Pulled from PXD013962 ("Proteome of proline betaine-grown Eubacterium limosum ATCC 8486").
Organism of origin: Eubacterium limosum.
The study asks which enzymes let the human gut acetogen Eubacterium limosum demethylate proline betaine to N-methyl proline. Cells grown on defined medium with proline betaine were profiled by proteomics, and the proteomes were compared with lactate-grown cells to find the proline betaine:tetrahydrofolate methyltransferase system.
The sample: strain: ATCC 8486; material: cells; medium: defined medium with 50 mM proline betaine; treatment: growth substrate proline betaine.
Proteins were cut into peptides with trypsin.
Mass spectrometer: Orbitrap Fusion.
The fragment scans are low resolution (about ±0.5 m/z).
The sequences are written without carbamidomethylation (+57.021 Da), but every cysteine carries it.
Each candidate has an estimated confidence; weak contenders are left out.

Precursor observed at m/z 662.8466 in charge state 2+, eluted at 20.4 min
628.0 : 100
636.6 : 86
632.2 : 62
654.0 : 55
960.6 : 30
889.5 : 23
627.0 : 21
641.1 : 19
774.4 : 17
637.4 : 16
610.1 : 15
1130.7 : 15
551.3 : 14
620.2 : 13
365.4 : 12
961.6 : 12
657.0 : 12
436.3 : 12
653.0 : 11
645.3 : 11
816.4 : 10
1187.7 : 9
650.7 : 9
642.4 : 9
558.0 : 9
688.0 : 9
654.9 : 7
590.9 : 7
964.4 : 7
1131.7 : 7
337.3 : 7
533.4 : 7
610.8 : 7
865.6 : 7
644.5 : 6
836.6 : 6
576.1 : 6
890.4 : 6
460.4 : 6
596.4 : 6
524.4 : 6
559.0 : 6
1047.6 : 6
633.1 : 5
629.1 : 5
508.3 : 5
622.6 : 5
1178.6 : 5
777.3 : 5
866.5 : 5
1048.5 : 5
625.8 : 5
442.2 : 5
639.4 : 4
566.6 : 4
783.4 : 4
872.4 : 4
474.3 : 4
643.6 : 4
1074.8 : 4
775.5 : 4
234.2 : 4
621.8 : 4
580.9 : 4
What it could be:
  HGGIAN[+0.9840]NAEVTIK (0.98)
Mods: deamidation on N6 | Calculated monoisotopic mass: 1323.6783 Da | Precursor mass error: +0.3 ppm | Share of listed intensity explained: 34% | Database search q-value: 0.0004 | Protein match: CTP synthase (pyrG, A0AAC9QYV7) | Taxon: Eubacterium limosum | Residues the ladder does not order: G3-I4, N7-E9, T11-I12
Ions assigned:
y4+: 460.4
y7+: 774.4
y8+: 889.5
y9+: 960.6
y11+: 1130.7
y12+: 1187.7
b4+: 365.4
b5+: 436.3
b6+: 551.3
b9+: 865.6
b10+: 964.4
b12+: 1178.6
y6-H2O+: 642.4
y8-NH3+: 872.4
b3-H2O+: 234.2
b11-H2O+: 1047.6
a4+: 337.3
precursor-H2O++: 654.0
y6-H2O+ iso1: 643.6
y7+ iso1: 775.5
b9+ iso1: 866.5
y8+ iso1: 890.4
y9+ iso1: 961.6
y11+ iso1: 1131.7